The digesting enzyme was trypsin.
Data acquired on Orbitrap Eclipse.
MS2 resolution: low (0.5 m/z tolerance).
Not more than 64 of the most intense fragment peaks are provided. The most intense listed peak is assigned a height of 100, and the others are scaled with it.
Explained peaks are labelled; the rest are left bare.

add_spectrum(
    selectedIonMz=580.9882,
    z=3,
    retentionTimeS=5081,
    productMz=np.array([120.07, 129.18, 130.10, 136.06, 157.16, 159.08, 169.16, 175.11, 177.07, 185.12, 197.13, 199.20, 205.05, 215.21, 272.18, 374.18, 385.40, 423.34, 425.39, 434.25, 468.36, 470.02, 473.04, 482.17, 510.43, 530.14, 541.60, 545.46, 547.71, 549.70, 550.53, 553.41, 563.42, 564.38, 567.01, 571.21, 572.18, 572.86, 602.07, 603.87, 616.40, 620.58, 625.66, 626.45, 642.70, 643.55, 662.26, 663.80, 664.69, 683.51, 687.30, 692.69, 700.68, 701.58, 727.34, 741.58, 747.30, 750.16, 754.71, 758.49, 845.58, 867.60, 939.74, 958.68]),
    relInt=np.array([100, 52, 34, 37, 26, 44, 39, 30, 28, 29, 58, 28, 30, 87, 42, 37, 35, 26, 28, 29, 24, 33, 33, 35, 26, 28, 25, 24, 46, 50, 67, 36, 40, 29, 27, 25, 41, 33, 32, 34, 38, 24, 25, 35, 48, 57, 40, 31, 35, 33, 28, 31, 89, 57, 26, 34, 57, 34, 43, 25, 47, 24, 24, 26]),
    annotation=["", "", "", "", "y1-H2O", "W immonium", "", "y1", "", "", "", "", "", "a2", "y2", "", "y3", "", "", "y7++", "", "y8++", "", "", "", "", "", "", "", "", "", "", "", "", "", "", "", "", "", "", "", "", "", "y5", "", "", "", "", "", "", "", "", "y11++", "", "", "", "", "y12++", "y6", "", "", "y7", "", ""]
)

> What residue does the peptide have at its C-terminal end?
Arginine (R).

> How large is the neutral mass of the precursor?
It is 1739.943 Da, since (m/z − 1.00728) × 3 gives that value.

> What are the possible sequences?
EIVDWC[+57.0215]ALQLKLPR - confident

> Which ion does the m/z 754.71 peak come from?
Ion y6 is the peak at m/z 754.71: the last 6 residues (QLKLPR), charge 1+.

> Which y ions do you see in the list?
y1, y2, y3, y5, y6, y7, y8, y11 and y12.

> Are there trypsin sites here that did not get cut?
1, located after K11.

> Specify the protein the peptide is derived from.
B-box zinc finger domain-containing protein (TGME49_242320, A0A125YZK2), residues 980 to 993.